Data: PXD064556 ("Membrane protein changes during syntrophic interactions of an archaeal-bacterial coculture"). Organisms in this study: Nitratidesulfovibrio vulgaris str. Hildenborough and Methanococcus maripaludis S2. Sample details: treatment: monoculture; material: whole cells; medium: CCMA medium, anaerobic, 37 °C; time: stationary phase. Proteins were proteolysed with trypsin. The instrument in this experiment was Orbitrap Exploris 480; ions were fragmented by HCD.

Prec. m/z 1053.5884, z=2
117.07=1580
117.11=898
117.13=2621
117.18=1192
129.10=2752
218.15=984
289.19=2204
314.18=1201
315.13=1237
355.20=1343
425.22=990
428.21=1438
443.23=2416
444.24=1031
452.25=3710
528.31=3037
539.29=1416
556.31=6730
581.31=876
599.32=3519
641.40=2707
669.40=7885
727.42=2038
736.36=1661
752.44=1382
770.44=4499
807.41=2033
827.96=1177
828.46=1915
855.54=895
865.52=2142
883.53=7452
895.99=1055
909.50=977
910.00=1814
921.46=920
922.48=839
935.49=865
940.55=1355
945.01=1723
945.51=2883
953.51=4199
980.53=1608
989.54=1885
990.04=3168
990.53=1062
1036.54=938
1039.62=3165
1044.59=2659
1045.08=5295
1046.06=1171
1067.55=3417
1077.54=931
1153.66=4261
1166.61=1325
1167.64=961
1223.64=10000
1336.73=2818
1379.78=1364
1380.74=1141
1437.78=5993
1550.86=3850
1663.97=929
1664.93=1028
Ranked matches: {"KGQEIITIGVNPEKFYAAK": 0.99}
Modifications: none
Formula: C97H156N24O28
Precursor mass error: +4.8 ppm
Bonds covered: 16 of 18
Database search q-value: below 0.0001
Source protein: Large ribosomal subunit protein uL16 (rpl10e, Q6LXR0)
Position in protein: 128-146
Organism: Methanococcus maripaludis
Measured neutral mass: 2105.162 Da
Stretches of unproven order: G2-Q3, P12-E13
Peak assignments:
117.07=1580 (none)
117.11=898 (none)
117.13=2621 (none)
117.18=1192 (none)
129.10=2752 (y1-H2O)
218.15=984 (y2)
289.19=2204 (y3)
314.18=1201 (b3)
315.13=1237 (int(GQE))
355.20=1343 (int(PEK))
425.22=990 (b4-H2O)
428.21=1438 (int(GQEI))
443.23=2416 (b4)
444.24=1031 (none)
452.25=3710 (y4)
528.31=3037 (a5)
539.29=1416 (b5-NH3)
556.31=6730 (b5)
581.31=876 (none)
599.32=3519 (y5)
641.40=2707 (a6)
669.40=7885 (b6)
727.42=2038 (y6)
736.36=1661 (int(PEKFYA))
752.44=1382 (b7-H2O)
770.44=4499 (b7)
807.41=2033 (none)
827.96=1177 (b15 2+)
828.46=1915 (b15 2+ iso1)
855.54=895 (none)
865.52=2142 (b8-H2O)
883.53=7452 (b8)
895.99=1055 (none)
909.50=977 (b16 2+)
910.00=1814 (b16 2+ iso1)
921.46=920 (none)
922.48=839 (none)
935.49=865 (none)
940.55=1355 (b9)
945.01=1723 (b17 2+)
945.51=2883 (b17 2+ iso1)
953.51=4199 (y8)
980.53=1608 (b18 2+)
989.54=1885 (y18 2+)
990.04=3168 (y18 2+ iso1)
990.53=1062 (none)
1036.54=938 (none)
1039.62=3165 (b10)
1044.59=2659 (precursor-H2O 2+)
1045.08=5295 (precursor-NH3 2+)
1046.06=1171 (none)
1067.55=3417 (y9)
1077.54=931 (none)
1153.66=4261 (b11)
1166.61=1325 (y10)
1167.64=961 (none)
1223.64=10000 (y11)
1336.73=2818 (y12)
1379.78=1364 (none)
1380.74=1141 (none)
1437.78=5993 (y13)
1550.86=3850 (y14)
1663.97=929 (none)
1664.93=1028 (none)